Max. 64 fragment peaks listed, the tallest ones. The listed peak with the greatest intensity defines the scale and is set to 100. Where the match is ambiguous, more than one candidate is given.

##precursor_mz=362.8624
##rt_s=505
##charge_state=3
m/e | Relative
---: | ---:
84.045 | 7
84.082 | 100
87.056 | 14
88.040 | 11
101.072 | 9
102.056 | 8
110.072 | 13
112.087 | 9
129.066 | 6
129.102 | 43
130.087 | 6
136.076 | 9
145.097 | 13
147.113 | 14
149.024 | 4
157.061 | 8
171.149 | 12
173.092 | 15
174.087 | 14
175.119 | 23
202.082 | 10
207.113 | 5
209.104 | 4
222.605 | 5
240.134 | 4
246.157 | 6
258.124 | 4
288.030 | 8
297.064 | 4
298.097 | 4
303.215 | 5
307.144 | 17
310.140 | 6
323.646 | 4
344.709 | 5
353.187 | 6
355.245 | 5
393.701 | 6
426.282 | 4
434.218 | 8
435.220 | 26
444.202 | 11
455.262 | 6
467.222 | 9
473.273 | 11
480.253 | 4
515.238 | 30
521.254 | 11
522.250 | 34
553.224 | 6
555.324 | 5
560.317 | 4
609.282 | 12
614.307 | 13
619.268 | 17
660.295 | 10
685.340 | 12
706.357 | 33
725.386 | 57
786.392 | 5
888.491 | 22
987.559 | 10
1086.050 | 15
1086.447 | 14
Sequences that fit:
1. KTATAVAHC[+57.0215]K - very high
Mods: carbamidomethylation on C9
Chemical formula: C45H79N15O14S
Calculated monoisotopic mass: 1085.5652 Da
Precursor error: +0.2 ppm
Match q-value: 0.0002
Neutral mass: 1085.565 Da
Order not fixed by the main ion series: K1-A3
Ions assigned:
immonium K-NH3: 84.08
y1-H2O: 129.10
y4: 515.24
y2: 307.14
y1: 147.11
y5: 614.31
immonium H: 110.07
y6: 685.34
y3: 444.20
b5: 473.27
y7^2: 393.70
y1-NH3: 130.09
b5-H2O: 455.26
y7: 786.39
y3^2: 222.61
y4^2: 258.12

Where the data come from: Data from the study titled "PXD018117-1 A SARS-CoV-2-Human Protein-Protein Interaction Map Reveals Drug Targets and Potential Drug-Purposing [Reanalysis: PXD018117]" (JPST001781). The peptides result from digestion with trypsin. MS used: Q Exactive Plus.